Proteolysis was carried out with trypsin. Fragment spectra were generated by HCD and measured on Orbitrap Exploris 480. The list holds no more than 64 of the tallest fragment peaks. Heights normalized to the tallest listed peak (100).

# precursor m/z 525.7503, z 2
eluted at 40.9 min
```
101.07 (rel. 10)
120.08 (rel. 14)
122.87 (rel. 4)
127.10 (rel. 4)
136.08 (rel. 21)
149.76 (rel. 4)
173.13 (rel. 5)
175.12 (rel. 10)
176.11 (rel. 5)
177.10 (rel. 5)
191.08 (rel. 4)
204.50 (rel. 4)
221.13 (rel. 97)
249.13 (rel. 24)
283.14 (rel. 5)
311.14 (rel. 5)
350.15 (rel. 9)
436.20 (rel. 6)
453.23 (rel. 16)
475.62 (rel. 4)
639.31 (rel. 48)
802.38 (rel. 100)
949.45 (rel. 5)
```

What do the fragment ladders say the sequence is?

The neutral mass of the precursor (m/z 525.7503, 2+) is 1049.486 Da.

y series read C-terminus first; origin at water plus a proton (19.018):
y1 175.12: +156.10 = R
y3 453.23: +278.11 = a gap consistent with D + Y, or F + M
y4 639.31: +186.08 = W
y5 802.38: +163.07 = Y
y6 949.45: +147.07 = F
Going from the last y ion to the whole peptide (MH+): 101.04 = T

Together the steps give TFYW[278.11 Da]R, with each open stretch written as its mass.

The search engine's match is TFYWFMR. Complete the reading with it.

FM weighs 278.109, for the gap of 278.11.
Peptide mass: 1049.479 Da (calculated).

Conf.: 99%
Ions assigned:
ion	m/z
y1+	175.12
y3+	453.23
y4+	639.31
y5+	802.38
y6+	949.45
b2+	249.13
y3-NH3+	436.20
a2+	221.13
internal-YW	350.15
F immonium	120.08
Y immonium	136.08